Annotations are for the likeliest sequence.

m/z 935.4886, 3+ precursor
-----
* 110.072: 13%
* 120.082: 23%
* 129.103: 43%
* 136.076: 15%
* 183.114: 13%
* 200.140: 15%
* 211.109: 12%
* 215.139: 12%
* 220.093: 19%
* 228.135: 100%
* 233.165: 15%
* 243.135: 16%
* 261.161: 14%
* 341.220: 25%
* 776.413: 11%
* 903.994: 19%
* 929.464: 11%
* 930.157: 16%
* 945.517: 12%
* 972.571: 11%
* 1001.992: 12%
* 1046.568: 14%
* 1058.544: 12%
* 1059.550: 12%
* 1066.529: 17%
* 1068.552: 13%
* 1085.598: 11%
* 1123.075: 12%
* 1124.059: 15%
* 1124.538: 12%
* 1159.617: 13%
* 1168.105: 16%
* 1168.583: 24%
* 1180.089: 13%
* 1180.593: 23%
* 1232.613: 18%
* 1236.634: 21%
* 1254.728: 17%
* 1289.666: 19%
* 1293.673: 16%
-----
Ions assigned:
220.093 → y2
945.517 → y8
1046.568 → y9
1168.105 → y20^2+
1232.613 → y21^2+
228.135 → b2
341.220 → b3
1180.089 → b20^2+
1236.634 → b21^2+
1059.550 → y18-NH3^2+
1124.059 → y19-NH3^2+
211.109 → b2-NH3
200.140 → a2
215.139 → LT internal
243.135 → LE internal
1180.593 → b20^2+ iso1
Matches:
#1 LNLEAEDEKTMNEKLTEIKEIINS [90%]
Elemental formula: C119H202N30O45S
Monoisotopic mass: 2803.4161 Da
Error: +9.9 ppm
Bond coverage: 8 of 23
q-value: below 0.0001
Protein's organism: Methanococcus maripaludis
Stretches of unproven order: L1-N2, A5-L15, E17-E20, N23-S24

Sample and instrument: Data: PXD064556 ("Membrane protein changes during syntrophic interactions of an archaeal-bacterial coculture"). Species listed for the study: Nitratidesulfovibrio vulgaris str. Hildenborough and Methanococcus maripaludis S2. Enzyme used for proteolysis: trypsin. Fragmentation: HCD; instrument: Orbitrap Exploris 480.